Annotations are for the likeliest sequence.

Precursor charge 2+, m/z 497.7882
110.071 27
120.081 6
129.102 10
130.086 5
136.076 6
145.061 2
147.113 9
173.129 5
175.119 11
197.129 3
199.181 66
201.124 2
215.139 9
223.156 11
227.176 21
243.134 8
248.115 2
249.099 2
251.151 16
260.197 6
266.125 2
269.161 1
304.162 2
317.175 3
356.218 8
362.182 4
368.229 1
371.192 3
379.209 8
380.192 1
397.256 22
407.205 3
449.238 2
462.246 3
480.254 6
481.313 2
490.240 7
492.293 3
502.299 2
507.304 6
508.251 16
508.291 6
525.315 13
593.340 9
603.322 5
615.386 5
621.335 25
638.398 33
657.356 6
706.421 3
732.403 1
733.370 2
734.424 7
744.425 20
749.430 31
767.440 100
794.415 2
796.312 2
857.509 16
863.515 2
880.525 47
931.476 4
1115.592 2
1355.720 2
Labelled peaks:
175.119 → y1 +R
502.299 → y4 +IVD
615.386 → y5 +I
744.425 → y6 +E
857.509 → y7 +L
251.151 → b2 +HL
380.192 → b3 +E
362.182 → b3-H2O
223.156 → a2
110.071 → H immonium
Proposed peptides:
- HLEIIVDR (prob. 85%)
- another sequence or form (prob. 15%)
Modifications: none
Calculated monoisotopic mass: 993.5607 Da
Mass error: +1.1 ppm
Neutral mass: 993.562 Da

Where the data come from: For digestion, trypsin was used. Mass spectrometer: Orbitrap Exploris 480.